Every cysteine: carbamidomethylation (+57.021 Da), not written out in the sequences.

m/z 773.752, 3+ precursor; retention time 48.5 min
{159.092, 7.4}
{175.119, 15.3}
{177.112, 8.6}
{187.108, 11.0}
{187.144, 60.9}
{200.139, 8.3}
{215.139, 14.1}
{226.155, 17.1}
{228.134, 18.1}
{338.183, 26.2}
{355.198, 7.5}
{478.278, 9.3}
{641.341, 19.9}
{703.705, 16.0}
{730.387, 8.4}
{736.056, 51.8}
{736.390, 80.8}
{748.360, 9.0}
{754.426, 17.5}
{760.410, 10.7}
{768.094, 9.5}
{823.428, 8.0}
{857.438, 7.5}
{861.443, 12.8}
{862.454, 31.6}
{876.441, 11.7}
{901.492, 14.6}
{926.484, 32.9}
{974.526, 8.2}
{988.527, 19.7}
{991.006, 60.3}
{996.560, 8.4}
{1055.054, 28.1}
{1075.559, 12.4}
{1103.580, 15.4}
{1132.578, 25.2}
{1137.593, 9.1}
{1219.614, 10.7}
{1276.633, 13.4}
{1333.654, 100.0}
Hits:
- IPKEQGFSSFWRGNLANVIR (90%)
Molecular formula: C106H163N31O28
Intensity explained: 42%
Residues whose order the peaks leave open: G6-F7, S8-I19
Peaks accounted for:
- y1, 175.12
- y13++, 760.41
- y15++, 862.45
- y16++, 926.48
- y17++, 991.01
- y18++, 1055.05
- y18+++, 703.71
- y19++, 1103.58
- y19+++, 736.06
- int PKE, 355.20
- imm W, 159.09
- y19+++ iso1, 736.39

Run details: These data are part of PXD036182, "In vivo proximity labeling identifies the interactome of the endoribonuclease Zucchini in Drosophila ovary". Derived from Drosophila melanogaster. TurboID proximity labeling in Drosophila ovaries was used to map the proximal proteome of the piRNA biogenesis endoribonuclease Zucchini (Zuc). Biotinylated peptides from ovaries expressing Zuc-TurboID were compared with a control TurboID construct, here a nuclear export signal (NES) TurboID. Sample conditions: material: ovary; genotype: transgenic Zucchini-TurboID; treatment: bait: Zucchini-TurboID; extract: streptavidin-enriched biotinylated peptides. Peptides were generated by digestion with trypsin. The fragmentation method was HCD, and the measurements were made on Orbitrap Eclipse.